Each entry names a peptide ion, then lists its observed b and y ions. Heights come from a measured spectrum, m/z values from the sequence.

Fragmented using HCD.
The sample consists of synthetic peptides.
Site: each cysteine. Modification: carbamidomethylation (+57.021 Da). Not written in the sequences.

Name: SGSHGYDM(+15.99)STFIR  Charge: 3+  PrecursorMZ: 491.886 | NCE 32
145.061;9 [b2]
175.119;41 [y1]
218.139;4 [y3^2+]
232.093;2 [b3]
268.663;2 [y4^2+]
288.203;36 [y2]
352.635;19 [b7^2+]
369.152;16 [b4]
426.173;16 [b5]
435.271;100 [y3]
536.319;58 [y4]
589.237;15 [b6]
623.351;68 [y5]
704.263;80 [b7]
770.387;2 [y6]
851.299;11 [b8]
938.331;3 [b9]

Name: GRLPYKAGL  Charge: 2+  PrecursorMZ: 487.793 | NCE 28
132.102;16 [y1]
189.123;28 [y2]
214.130;9 [b2]
260.160;22 [y3]
324.689;1 [y6^2+]
327.214;12 [b3]
358.216;9 [b6^2+]
381.231;1 [y7^2+]
388.255;13 [y4]
393.735;100 [b7^2+]
422.245;49 [b8^2+]
424.267;3 [b4]
551.319;3 [y5]
587.330;71 [b5]
648.372;15 [y6]
715.425;91 [b6]
761.456;10 [y7]
786.462;19 [b7]
843.484;3 [b8]

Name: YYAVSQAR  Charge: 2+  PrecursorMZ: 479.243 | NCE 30
175.119;22 [y1]
327.134;23 [b2]
398.171;13 [b3]
461.247;30 [y4]
560.315;29 [y5]
631.352;100 [y6]
794.416;20 [y7]

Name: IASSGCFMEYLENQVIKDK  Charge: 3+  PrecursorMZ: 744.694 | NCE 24
147.113;2 [y1]
185.128;51 [b2]
262.140;3 [y2]
272.160;7 [b3]
359.193;1 [b4]
390.235;5 [y3]
416.214;1 [b5]
422.748;1 [y7^2+]
487.269;1 [y8^2+]
503.319;3 [y4]
543.811;1 [y9^2+]
602.387;1 [y5]
625.343;1 [y10^2+]
689.864;2 [y11^2+]
755.385;4 [y12^2+]
828.919;6 [y13^2+]
844.489;4 [y7]
908.934;6 [y14^2+]
937.445;19 [y15^2+]
973.531;4 [y8]
980.961;17 [y16^2+]
1024.477;100 [y17^2+]
1059.995;39 [y18^2+]
1086.615;2 [y9]
1249.679;2 [y10]
1378.721;2 [y11]
1509.762;1 [y12]

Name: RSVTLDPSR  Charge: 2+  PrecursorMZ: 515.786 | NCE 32
175.119;10 [y1]
244.140;1 [b2]
262.151;1 [y2]
359.204;100 [y3]
444.257;1 [b4]
474.231;1 [y4]
557.341;2 [b5]
587.315;1 [y5]
672.367;88 [b6]
688.362;1 [y6]
769.420;1 [b7]
787.431;1 [y7]
856.452;2 [b8]
874.463;3 [y8]